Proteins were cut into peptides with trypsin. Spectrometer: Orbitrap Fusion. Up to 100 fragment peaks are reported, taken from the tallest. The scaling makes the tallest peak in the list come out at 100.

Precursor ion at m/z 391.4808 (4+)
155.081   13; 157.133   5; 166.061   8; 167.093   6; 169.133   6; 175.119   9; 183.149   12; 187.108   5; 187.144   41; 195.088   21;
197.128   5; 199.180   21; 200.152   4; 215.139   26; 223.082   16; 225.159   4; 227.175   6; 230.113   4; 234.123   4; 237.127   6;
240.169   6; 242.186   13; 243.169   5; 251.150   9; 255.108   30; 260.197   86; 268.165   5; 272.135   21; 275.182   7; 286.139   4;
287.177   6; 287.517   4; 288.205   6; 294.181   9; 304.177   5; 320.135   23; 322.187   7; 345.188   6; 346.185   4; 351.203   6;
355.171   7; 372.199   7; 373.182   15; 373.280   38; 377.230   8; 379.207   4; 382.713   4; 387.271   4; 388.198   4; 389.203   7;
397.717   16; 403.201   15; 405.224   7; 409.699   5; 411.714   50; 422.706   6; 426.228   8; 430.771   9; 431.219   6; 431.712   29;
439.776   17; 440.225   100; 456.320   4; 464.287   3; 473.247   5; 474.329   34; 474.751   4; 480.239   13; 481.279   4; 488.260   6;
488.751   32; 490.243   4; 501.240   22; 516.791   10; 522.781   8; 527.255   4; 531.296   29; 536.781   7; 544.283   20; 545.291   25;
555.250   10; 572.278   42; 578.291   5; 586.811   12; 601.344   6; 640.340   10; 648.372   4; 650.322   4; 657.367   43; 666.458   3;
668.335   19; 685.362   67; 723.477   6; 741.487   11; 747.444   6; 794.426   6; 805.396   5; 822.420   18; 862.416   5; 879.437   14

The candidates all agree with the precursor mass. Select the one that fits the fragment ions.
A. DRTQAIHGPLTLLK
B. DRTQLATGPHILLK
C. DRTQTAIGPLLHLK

Select A (DRTQAIHGPLTLLK). b and y ions matched to peaks: 17 for A, 8 for B and 4 for C.

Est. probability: 99%
Interpreted peaks:
GP internal	155.081
HG-CO internal	167.093
y3++	187.144
HG internal	195.088
LT-H2O internal	197.128
LL-CO internal	199.180
LT internal	215.139
LL internal	227.175
TQ internal	230.113
y2-H2O	242.186
y2-NH3	243.169
IH internal	251.150
b2-NH3	255.108
y2	260.197
GPL internal	268.165
b2	272.135
AIH internal	322.187
a3	345.188
b3-H2O	355.171
b3	373.182
y3	373.280
AIHG internal	379.207
b7-NH3++	403.201
IHGP internal	405.224
b7++	411.714
y8-H2O++	430.771
b8-H2O++	431.219
b8-NH3++	431.712
y8++	439.776
b8++	440.225
y4-H2O	456.320
a4	473.247
y4	474.329
b9-NH3++	480.239
b9++	488.751
b4	501.240
b10-NH3++	536.781
a5	544.283
b10++	545.291
b5-NH3	555.250
b5	572.278
b11-H2O++	586.811
a6	657.367
y6-H2O	666.458
b6-NH3	668.335
b6	685.362
y7-H2O	723.477
y7	741.487
a7	794.426
b7-NH3	805.396
b7	822.420
b8-NH3	862.416
b8	879.437